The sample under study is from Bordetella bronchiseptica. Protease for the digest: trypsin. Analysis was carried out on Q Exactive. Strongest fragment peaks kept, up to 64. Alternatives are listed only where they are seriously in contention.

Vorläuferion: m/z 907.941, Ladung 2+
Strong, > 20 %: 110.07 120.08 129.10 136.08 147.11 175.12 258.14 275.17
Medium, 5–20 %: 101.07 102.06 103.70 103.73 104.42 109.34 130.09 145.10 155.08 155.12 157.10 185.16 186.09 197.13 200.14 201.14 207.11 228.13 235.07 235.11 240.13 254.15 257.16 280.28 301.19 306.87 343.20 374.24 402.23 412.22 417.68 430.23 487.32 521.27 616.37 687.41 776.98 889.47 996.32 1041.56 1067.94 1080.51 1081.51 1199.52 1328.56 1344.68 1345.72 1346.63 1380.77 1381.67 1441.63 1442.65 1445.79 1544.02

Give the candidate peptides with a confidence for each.
KAAYSVDFDSDELVQK (confident, 99%)

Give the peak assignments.
101.07 immonium Q | 102.06 immonium E | 120.08 immonium F | 129.10 y1-H2O | 130.09 y1-NH3 | 136.08 immonium Y | 147.11 y1 | 200.14 b2 | 254.15 b3-NH3 | 257.16 y2-H2O | 258.14 y2-NH3 | 275.17 y2 | 374.24 y3 | 487.32 y4 | 521.27 b5 | 616.37 y5 | 1080.51 y9 | 1081.51 y9 M+1 | 1199.52 b11 | 1328.56 b12 | 1441.63 b13

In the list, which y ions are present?
y1, y2, y3, y4, y5 and y9.